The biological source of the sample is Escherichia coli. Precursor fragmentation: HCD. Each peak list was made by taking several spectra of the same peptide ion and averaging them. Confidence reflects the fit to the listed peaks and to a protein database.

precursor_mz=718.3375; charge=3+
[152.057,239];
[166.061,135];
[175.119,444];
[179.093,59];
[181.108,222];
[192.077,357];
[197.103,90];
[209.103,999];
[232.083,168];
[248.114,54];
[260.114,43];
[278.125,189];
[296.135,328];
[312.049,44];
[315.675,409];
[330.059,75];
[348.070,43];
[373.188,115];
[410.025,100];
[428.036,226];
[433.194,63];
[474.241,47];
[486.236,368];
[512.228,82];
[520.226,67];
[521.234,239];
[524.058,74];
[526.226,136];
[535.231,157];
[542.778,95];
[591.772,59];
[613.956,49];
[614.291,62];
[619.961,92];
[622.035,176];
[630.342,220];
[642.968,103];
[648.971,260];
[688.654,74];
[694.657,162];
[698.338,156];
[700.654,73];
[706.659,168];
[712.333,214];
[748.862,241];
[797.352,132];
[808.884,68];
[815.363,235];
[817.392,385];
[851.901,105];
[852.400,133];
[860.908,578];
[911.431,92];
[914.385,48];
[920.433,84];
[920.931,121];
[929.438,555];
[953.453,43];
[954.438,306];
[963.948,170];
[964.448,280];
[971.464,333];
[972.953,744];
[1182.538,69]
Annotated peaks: 209.103 (b2) | 972.953 (y17++) | 860.908 (y15++) | 929.438 (y16++) | 175.119 (y1) | 315.675 (y5++) | 817.392 (y14++) | 486.236 (y8++) | 971.464 (y8) | 296.135 (b3) | 954.438 (y8-NH3) | 964.448 (y17-NH3++) | 648.971 (y17+++) | 748.862 (y13++) | 181.108 (a2) | 630.342 (y5) | 712.333 (p-H2O+++) | 278.125 (b3-H2O) | 963.948 (y17-H2O++) | 694.657 (y18+++) | 535.231 (b10++) | 698.338 (y12++) | 526.226 (b10-H2O++) | 852.400 (y15-NH3++) | 920.931 (y16-NH3++) | 373.188 (y6++) | 851.901 (y15-H2O++) | 542.778 (y9++) | 619.961 (y16+++) | 920.433 (y16-H2O++) | 1182.538 (b11) | 808.884 (y14-NH3++) | 520.226 (b5) | 433.194 (b4) | 591.772 (b11++) | 914.385 (b9-H2O) | 953.453 (y8-H2O)
Proposed sequence: AHSHSHTSSHLPEDNNARR, 0.99
Modified residues: none
Molecular formula: C86H133N35O31
Explained intensity: 74%
Bond coverage: 12 of 18